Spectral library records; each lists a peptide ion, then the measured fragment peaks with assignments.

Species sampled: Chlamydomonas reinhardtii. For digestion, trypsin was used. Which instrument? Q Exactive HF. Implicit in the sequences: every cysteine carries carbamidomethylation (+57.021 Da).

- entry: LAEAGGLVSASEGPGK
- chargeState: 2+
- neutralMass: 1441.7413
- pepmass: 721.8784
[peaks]
mz[100.113]=4
mz[136.075]=3
mz[157.134]=4 "a2"
mz[175.120]=3
mz[178.053]=3
mz[185.129]=7 "b2"
mz[201.088]=3 "internal-AE"
mz[210.025]=14
mz[211.009]=2
mz[271.176]=2
mz[297.118]=2
mz[299.173]=1 "internal-AGGL"
mz[301.187]=5 "y3"
mz[314.172]=8 "b3"
mz[340.198]=1 "y4-H2O"
mz[358.208]=17 "y4"
mz[382.206]=2
mz[385.212]=2 "b4"
mz[410.199]=2
mz[415.162]=3
mz[428.212]=1
mz[435.776]=6
mz[471.259]=3
mz[487.251]=8 "y5"
mz[534.443]=2
mz[574.287]=15 "y6"
mz[645.320]=6 "y7"
mz[666.809]=3
mz[672.409]=4
mz[732.356]=57 "y8"
mz[743.442]=100
mz[796.359]=12
mz[831.420]=55 "y9"
mz[870.529]=5
mz[915.464]=17
mz[944.512]=8 "y10"
mz[1001.534]=14 "y11"
mz[1058.552]=66 "y12"
mz[1129.584]=16 "y13"
$$$$
Confidence: 0.99

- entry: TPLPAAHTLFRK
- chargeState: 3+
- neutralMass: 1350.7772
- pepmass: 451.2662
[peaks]
mz[169.098]=6 "internal-PA"
mz[171.113]=7 "a2"
mz[173.128]=29
mz[178.053]=6
mz[183.149]=16 "internal-PL-CO"
mz[201.123]=9
mz[210.025]=15
mz[211.144]=6 "internal-PL"
mz[239.041]=8
mz[319.161]=6
mz[376.182]=22
mz[392.236]=13 "y6-H2O++"
mz[401.240]=13 "y6++"
mz[414.864]=14
mz[422.224]=10
mz[427.754]=10 "y7-H2O++"
mz[432.271]=8 "y3-H2O"
mz[434.255]=9
mz[436.758]=9 "y7++"
mz[447.750]=9
mz[456.755]=23
mz[472.277]=21 "y8++"
mz[489.265]=26
mz[511.799]=16 "y9-H2O++"
mz[512.299]=20 "y9-H2O++ isotope"
mz[520.803]=100 "y9++"
mz[536.318]=9
mz[563.368]=13 "y4"
mz[586.286]=7
mz[603.311]=53
mz[656.373]=9
mz[664.413]=68 "y5"
mz[672.395]=16
mz[702.378]=92
mz[784.450]=6 "y6-NH3"
mz[801.472]=42 "y6"
mz[815.450]=8
mz[872.508]=40 "y7"
mz[943.548]=39 "y8"
mz[1040.600]=33 "y9"
$$$$
Confidence: 0.99

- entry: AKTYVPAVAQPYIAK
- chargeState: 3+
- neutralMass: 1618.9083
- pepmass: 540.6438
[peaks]
mz[218.150]=7 "y2"
mz[233.128]=8 "internal-PY-CO"
mz[261.124]=22 "internal-PY"
mz[265.118]=5 "internal-TY"
mz[268.165]=6 "internal-VPA"
mz[331.233]=11 "y3"
mz[351.203]=5
mz[364.187]=5 "internal-TYV"
mz[374.208]=20 "internal-PYI"
mz[445.244]=12 "internal-PYIA"
mz[457.245]=7
mz[464.252]=7 "b4"
mz[482.308]=9
mz[492.283]=5 "internal-KTYV"
mz[494.298]=10 "y4"
mz[502.266]=6 "internal-QPYI"
mz[520.277]=9
mz[522.898]=9
mz[535.325]=7 "a5"
mz[545.308]=12 "b5-H2O"
mz[561.302]=5
mz[563.319]=38 "b5"
mz[573.305]=8
mz[589.334]=5
mz[591.350]=100 "y5"
mz[632.344]=6
mz[688.367]=8
mz[702.389]=41
mz[713.399]=10 "b7-H2O"
mz[719.409]=5 "y6"
mz[724.436]=9
mz[731.408]=72 "b7"
mz[773.418]=5 "y7-NH3"
mz[790.445]=42 "y7"
mz[802.474]=8
mz[823.507]=7
mz[830.477]=23 "b8"
mz[889.513]=18 "y8"
mz[901.515]=5 "b9"
mz[960.551]=9 "y9"
$$$$
Confidence: 0.99

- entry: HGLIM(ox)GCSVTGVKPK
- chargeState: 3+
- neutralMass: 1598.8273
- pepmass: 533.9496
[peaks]
mz[110.072]=4 "immonium H"
mz[129.102]=17 "y1-H2O"
mz[136.079]=6
mz[147.113]=4 "y1"
mz[175.119]=9
mz[178.053]=7
mz[210.025]=34
mz[226.155]=4 "y2-H2O"
mz[244.166]=18 "y2"
mz[262.152]=10
mz[263.070]=5
mz[284.648]=10 "b5++"
mz[288.203]=4
mz[308.172]=8 "b3"
mz[312.155]=4
mz[347.672]=8
mz[357.221]=7
mz[372.259]=8 "y3"
mz[376.152]=5
mz[400.189]=4
mz[421.260]=25 "b4"
mz[487.223]=13
mz[525.271]=9
mz[528.348]=13 "y5"
mz[568.286]=16 "b5"
mz[600.316]=7
mz[605.325]=13
mz[625.313]=25 "b6"
mz[629.398]=42 "y6"
mz[656.412]=5
mz[692.356]=100
mz[708.352]=5
mz[721.342]=5 "b7-CH4SO"
mz[732.322]=5
mz[757.336]=6
mz[763.364]=6
mz[785.345]=6 "b7"
mz[805.440]=25
mz[807.383]=41
mz[826.487]=40
$$$$
Confidence: 0.99